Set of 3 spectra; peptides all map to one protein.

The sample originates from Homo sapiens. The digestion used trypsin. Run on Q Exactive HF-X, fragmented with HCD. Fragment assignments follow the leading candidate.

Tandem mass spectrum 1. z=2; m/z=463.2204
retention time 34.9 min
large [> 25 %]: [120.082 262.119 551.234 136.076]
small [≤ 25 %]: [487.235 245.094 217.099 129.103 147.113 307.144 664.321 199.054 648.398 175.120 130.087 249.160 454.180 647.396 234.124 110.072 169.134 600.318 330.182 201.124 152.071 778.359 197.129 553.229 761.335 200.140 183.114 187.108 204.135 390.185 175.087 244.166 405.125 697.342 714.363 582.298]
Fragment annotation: 147.113 y1, 307.144 y2, 454.180 y3, 551.234 y4, 664.321 y5, 778.359 y6, 262.119 b2, 129.103 y1-H2O, 130.087 y1-NH3, 390.185 y3-CH4SO, 487.235 y4-CH4SO, 600.318 y5-CH4SO, 714.363 y6-CH4SO, 761.335 y6-NH3, 245.094 b2-NH3, 234.124 a2, 405.125 internal-PM(ox)C(cam), 120.082 imm. F
Match: FNLPM(ox)C(cam)K, good, 95%

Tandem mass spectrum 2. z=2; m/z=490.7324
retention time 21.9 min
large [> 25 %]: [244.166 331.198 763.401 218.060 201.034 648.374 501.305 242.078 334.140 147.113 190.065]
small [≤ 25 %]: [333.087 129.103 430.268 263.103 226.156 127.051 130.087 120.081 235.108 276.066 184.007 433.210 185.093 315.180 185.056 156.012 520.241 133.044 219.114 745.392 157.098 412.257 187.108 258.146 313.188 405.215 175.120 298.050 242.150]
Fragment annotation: 147.113 y1, 244.166 y2, 331.198 y3, 430.268 y4, 501.305 y5, 648.374 y6, 763.401 y7, 218.060 b2, 333.087 b3, 129.103 y1-H2O, 130.087 y1-NH3, 226.156 y2-H2O, 313.188 y3-H2O, 412.257 y4-H2O, 242.150 y5-H2O++, 745.392 y7-H2O, 190.065 a2, 157.098 internal-SP-CO, 185.093 internal-SP, 187.108 internal-VS, 219.114 internal-FA, 235.108 internal-DF-CO, 258.146 internal-AVS, 263.103 internal-DF, 276.066 internal-C(cam)D, 334.140 internal-DFA, 405.215 internal-FAVS, 433.210 internal-DFAV, 120.081 imm. F, 133.044 imm. C(cam)
Match: GC(cam)DFAVSPK, firm, 99%

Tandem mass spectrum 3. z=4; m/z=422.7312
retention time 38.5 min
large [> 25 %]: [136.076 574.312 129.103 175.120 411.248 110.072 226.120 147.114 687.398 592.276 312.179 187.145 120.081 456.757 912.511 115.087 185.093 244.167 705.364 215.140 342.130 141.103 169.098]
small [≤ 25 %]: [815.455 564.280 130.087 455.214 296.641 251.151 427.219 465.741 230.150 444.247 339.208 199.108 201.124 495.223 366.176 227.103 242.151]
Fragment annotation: 175.120 y1, 312.179 y2, 411.248 y3, 574.312 y4, 687.398 y5, 815.455 y6, 912.511 y7, 456.757 y7++, 169.098 b2, 141.103 a2, 199.108 internal-PE-CO, 226.120 internal-PQ, 227.103 internal-PE, 242.151 internal-QI, 251.151 internal-IH, 342.130 internal-PED, 366.176 internal-DIH, 455.214 internal-PEDI, 495.223 internal-EDIH, 592.276 internal-PEDIH, 705.364 internal-PEDIHI, 110.072 imm. H, 136.076 imm. Y
Match: APEDIHIPQIYVHR, firm, 99%

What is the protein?
Succinyl-CoA:3-ketoacid coenzyme A transferase 1, mitochondrial (OXCT1, P55809).

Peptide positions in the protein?
FNLPMCK (230-236), APEDIHIPQIYVHR (255-268), GCDFAVSPK (503-511).

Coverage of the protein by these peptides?
Sequence coverage is 6% (30 of 520 residues).